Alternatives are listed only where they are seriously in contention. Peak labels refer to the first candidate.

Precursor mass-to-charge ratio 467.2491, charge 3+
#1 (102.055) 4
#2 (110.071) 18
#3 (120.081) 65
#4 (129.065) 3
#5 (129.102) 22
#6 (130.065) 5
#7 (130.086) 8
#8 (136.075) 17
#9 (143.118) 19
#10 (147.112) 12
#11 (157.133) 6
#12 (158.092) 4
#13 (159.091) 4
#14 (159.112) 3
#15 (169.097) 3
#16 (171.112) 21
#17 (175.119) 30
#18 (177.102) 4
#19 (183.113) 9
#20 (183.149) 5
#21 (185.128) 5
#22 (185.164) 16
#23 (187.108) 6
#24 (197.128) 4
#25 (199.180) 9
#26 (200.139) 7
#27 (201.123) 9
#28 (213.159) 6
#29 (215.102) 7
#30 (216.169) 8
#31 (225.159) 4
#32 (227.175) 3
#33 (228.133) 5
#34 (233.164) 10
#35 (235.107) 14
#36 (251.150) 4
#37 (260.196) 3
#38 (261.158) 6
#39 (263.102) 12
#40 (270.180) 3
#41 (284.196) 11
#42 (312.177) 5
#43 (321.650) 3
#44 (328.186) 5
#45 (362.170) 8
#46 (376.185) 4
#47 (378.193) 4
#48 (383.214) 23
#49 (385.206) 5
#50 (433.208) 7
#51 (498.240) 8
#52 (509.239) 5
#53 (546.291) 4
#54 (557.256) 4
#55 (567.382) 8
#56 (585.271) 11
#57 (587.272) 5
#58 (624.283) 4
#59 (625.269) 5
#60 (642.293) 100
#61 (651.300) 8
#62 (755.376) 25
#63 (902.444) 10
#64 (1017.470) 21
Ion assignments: y1 at 175.119, y2 at 312.177, y3 at 383.214, y4 at 498.240, y5 at 585.271, y6 at 642.293, y6++ at 321.650, y7 at 755.376, y7++ at 378.193, y8 at 902.444, y9 at 1017.470, y9++ at 509.239, b2 at 171.112, b3 at 284.196, y1-NH3 at 158.092, y6-H2O at 624.283, y6-NH3 at 625.269, a2 at 143.118, int LV-CO at 185.164, int VD-CO at 187.108, int LV at 213.159, int VD at 215.102, int FI-CO at 233.164, int DF-CO at 235.107, int FI at 261.158, int DF at 263.102, int GLV at 270.180, int LVD at 328.186, int VDF at 362.170, int DFI at 376.185, int GLVD at 385.206, int DFIG at 433.208, immonium H at 110.071, immonium F at 120.081
Possible identities:
1) LGLVDFIGSDAHR, confident
Mods: none | Molecular formula: C62H98N18O19 | Mass error: -0.1 ppm | Intensity explained: 72% | Backbone bonds with an ion: 11 of 12 | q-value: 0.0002 | Observed mass: 1398.725 Da | Residues the ladder does not order: L1-G2

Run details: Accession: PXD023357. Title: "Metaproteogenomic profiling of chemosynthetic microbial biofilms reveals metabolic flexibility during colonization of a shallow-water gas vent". Experimental condition: organism: microbial mat metagenome (Epsilon- and Gammaproteobacteria); material: filamentous microbial biofilm; setting: shallow-water marine gas vent, about 3 m depth; extract: total protein, Laemmli buffer and urea, in-gel trypsin digest; method: label-free nanoLC-MS/MS, C18, Q Exactive HF, data-dependent acquisition. The protein sample was treated with trypsin for digestion.